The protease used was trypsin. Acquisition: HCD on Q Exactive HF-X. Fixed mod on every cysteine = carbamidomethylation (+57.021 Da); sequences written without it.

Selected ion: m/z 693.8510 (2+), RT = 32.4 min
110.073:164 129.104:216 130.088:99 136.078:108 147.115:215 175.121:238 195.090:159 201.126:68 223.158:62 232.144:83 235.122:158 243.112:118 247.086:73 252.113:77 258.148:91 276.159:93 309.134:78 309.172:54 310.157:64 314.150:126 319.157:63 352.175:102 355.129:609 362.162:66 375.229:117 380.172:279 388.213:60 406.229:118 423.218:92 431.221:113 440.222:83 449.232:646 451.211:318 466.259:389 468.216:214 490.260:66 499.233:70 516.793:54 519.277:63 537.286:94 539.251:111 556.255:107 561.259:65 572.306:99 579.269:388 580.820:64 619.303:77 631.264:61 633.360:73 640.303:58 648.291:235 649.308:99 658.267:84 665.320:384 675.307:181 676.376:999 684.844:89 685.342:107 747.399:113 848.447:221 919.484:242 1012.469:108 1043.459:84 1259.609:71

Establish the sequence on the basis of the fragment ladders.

Precursor at m/z 693.8510 and 2+, hence neutral mass 1385.687 Da.

In the y series, reading runs from the C-terminus and begins at water plus a proton (19.018):
y1 147.115: +128.097 = K
y2 276.159: +129.044 = E
y3 375.229: +99.070 = V
y4 490.260: +115.031 = D
y5 619.303: +129.043 = E
y6 747.399: +128.096 = K
y7 848.447: +101.048 = T
y8 919.484: +71.037 = A
From: last y ion; to: whole peptide (MH+); difference: 467.21 = an unresolved gap

Start at 1.007 (a proton) and follow the b series from the N-terminus:
b? 355.129: +354.122 = an unresolved gap
b? 468.216: +113.087 = L/I
b? 539.251: +71.035 = A
b? 640.303: +101.052 = T
b? 1012.469: +372.166 = a mass that would fit W + W
Difference between MH+ less water and the last b ion: 356.22 = an unresolved gap

What the steps support is [gap 354.122]LATKEDVEK; they leave the rest open. I and L are not distinguished.

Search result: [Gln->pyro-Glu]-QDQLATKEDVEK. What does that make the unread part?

[Gln->pyro-Glu]-QDQ weighs 354.118, for the gap of 354.122.
Peptide mass: 1385.667 Da (calculated).

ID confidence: 0.99
Fragment annotation: [(355.129, "b3"), (919.484, "y8"), (848.447, "y7"), (129.104, "y1-H2O"), (147.115, "y1"), (468.216, "b4"), (375.229, "y3"), (747.399, "y6"), (539.251, "b5"), (1012.469, "b9"), (685.342, "parent-NH3++"), (572.306, "y10-NH3++"), (130.088, "y1-NH3"), (276.159, "y2"), (258.148, "y2-H2O"), (684.844, "parent-H2O++"), (440.222, "b8-H2O++"), (619.303, "y5"), (490.260, "y4"), (580.820, "y10++"), (640.303, "b6"), (516.793, "y9++")]